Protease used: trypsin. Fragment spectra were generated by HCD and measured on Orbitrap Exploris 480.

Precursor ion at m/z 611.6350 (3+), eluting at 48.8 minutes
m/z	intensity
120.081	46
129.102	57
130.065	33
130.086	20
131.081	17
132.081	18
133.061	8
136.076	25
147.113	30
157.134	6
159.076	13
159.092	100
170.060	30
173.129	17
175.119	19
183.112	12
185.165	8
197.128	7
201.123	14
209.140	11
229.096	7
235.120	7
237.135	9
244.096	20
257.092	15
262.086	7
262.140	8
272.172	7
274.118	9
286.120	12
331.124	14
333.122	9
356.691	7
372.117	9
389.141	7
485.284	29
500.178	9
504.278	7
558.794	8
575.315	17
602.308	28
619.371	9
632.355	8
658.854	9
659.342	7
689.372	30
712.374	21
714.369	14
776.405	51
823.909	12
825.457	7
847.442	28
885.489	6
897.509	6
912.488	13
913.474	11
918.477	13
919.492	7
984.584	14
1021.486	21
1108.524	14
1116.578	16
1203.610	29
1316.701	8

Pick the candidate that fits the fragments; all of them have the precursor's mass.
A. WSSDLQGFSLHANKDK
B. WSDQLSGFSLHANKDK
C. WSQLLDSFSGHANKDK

The answer is B, WSDQLSGFSLHANKDK.

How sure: near certain
Assignments: 120.081 -> imm F, 129.102 -> y1-H2O+, 130.086 -> y1-NH3+, 147.113 -> y1+, 159.092 -> imm W, 262.140 -> y2+, 274.118 -> b2+, 331.124 -> internal-SDQ, 356.691 -> y6++, 389.141 -> b3+, 500.178 -> b4-NH3+, 504.278 -> y4+, 558.794 -> y10++, 575.315 -> y5+, 602.308 -> y11++, 658.854 -> y12++, 712.374 -> y6+, 714.369 -> y13-NH3++, 823.909 -> y15++, 825.457 -> y7+, 912.488 -> y8+, 1116.578 -> y10+, 1203.610 -> y11+, 1316.701 -> y12+